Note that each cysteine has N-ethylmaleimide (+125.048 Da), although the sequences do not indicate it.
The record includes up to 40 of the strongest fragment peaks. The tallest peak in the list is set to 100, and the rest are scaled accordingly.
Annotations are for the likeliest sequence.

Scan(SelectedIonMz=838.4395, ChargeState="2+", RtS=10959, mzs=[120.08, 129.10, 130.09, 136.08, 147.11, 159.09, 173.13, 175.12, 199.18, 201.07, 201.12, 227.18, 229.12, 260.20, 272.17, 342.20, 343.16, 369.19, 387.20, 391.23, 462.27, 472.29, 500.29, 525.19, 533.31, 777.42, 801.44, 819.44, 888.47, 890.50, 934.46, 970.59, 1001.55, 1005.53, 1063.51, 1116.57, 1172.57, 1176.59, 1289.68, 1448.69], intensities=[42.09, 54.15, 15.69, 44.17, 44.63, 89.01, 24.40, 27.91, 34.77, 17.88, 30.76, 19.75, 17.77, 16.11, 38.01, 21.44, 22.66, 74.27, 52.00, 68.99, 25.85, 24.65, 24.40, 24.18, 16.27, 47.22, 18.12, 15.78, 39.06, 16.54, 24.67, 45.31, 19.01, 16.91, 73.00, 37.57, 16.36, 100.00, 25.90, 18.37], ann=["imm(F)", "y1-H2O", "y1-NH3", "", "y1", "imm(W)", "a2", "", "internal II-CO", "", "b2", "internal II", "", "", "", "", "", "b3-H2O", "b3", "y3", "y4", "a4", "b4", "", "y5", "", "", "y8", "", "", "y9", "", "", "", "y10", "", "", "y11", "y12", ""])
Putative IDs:
* LSWIIEDQSAAAPFK	confident, 99%
Formula: C78H118N18O23; Share of listed intensity explained: 64%; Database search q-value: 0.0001; Observed mass: 1674.864 Da; Order not fixed by the main ion series: L1-S2, Q8-A10, P13-F14

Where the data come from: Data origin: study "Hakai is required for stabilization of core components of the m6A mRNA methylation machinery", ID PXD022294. Sample: Drosophila melanogaster. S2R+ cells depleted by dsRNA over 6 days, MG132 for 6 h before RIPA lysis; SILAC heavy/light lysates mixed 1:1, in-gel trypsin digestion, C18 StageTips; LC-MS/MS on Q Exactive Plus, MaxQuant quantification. Experimental condition: strain: S2R+; material: cells; genotype: control knockdown (lacZ dsRNA). Proteins were digested with trypsin. Spectra were acquired by HCD fragmentation; the instrument was Q Exactive Plus.